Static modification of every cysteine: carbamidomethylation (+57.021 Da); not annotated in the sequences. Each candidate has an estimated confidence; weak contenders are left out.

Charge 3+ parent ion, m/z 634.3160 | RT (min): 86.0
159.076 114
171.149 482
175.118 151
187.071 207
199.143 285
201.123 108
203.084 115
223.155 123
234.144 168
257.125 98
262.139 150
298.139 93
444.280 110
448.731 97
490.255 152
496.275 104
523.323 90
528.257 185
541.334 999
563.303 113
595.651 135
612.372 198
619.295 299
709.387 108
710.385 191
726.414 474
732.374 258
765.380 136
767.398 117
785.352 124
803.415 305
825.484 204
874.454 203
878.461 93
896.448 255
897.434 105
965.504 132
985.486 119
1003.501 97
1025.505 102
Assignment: VVESVEGDTCVNAPPISK
Confidence: 0.90
PTMs: only the fixed ones
Molecular formula: C80H133N21O30S
Theoretical neutral mass: 1899.9248 Da
Error: +0.7 ppm
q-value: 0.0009
Source protein: Transcription termination/antitermination protein NusG (nusG, O67757)
Observed mass: 1899.926 Da
Fragment matches:
int. EG-CO: 159.076
a(2): 171.149
int. EG: 187.071
b(2): 199.143
int. IS: 201.123
y(2): 234.144
y(4): 444.280
b(5)-H2O: 496.275
y(5)-H2O: 523.323
y(5): 541.334
y(6): 612.372
y(7)-NH3: 709.387
y(7): 726.414
y(8): 825.484

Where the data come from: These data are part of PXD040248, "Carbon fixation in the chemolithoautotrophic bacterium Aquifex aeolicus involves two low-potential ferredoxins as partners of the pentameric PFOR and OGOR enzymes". The sample is from Aquifex aeolicus. Sample conditions: strain: VF5; material: cells; medium: SME mineral medium with thiosulfate under H2/CO2; time: late exponential phase; extract: total protein extract (5% SDS), S-Trap digestion. Digested with trypsin. For these measurements the instrument was Q Exactive and fragmentation was done by HCD.